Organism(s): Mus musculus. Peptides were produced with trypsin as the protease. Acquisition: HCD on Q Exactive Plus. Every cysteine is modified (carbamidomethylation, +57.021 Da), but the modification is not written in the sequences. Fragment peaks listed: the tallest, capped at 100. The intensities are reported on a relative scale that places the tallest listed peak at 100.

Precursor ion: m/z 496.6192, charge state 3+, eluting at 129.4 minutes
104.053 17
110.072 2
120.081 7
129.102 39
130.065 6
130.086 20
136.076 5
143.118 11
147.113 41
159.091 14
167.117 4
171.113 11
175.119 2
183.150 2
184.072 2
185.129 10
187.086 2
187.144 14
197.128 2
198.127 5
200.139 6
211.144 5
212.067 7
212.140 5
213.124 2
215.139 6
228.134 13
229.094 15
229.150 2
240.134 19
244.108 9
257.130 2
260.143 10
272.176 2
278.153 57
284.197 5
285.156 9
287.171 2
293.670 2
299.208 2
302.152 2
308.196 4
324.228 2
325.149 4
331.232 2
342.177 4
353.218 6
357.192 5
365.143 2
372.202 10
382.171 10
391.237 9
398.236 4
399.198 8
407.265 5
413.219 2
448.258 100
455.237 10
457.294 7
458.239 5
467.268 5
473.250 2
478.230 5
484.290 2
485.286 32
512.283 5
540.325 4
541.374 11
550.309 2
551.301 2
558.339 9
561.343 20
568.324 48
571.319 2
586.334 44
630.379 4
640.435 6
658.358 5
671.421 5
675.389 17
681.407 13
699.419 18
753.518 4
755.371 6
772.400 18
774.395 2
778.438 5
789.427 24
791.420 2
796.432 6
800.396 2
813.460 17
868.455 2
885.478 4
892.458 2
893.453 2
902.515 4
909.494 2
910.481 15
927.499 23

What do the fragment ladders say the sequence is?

Converting the precursor at m/z 496.6192 (3+) to neutral mass gives 1486.836 Da.

For the y series, read from the C-terminus and start from water plus a proton (19.018):
y1 147.113: +128.095 = K
y2 278.153: +131.040 = M
y3 391.237: +113.084 = L/I
y4 448.258: +57.021 = G
y5 561.343: +113.085 = L/I
y6 675.389: +114.046 = N
y7 789.427: +114.038 = N
y8 902.515: +113.088 = L/I
Spacing between the final y ion and MH+: 585.33 = an open gap

Reading the b ions from the N-terminus, with a proton (1.007) as the start:
b ion 372.202: +371.195 = an open gap
b ion 485.286: +113.084 = L/I
b ion 586.334: +101.048 = T
b ion 699.419: +113.085 = L/I
b ion 813.460: +114.041 = N
b ion 927.499: +114.039 = N

These singly charged ions give only part of the sequence: {371.195}LTLNNLGLMK. Read L as L or I.

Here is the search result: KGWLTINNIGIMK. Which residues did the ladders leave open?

371.195: KGW, 371.196 by calculation
Calculated mass 1486.833 Da; observed 1486.836 Da.

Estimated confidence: 0.99
Ions assigned: 104.053: imm. M, 129.102: y1-H2O+, 130.086: y1-NH3+, 143.118: int IG-CO, 147.113: y1+, 159.091: imm. W, 171.113: int IG, 187.144: int LT-CO, 197.128: int LT-H2O, 200.139: int IN-CO, 215.139: int LT, 228.134: int IN, 229.094: int NN, 244.108: int GW, 260.143: y2-H2O+, 278.153: y2+, 284.197: int IGI, 285.156: b5-NH3++, 293.670: b5++, 302.152: int GIM, 342.177: int INN, 357.192: int GWL, 372.202: b3+, 391.237: y3+, 398.236: int NIGI, 399.198: int NNIG, 448.258: y4+, 457.294: a4+, 458.239: int GWLT, 485.286: b4+, 512.283: b9-NH3++, 550.309: y10-NH3++, 558.339: a5+, 561.343: y5+, 568.324: b5-H2O+, 586.334: b5+, 658.358: y6-NH3+, 671.421: a6+, 675.389: y6+, 681.407: b6-H2O+, 699.419: b6+, 772.400: y7-NH3+, 789.427: y7+, 796.432: b7-NH3+, 813.460: b7+, 885.478: y8-NH3+, 902.515: y8+, 909.494: b8-H2O+, 910.481: b8-NH3+, 927.499: b8+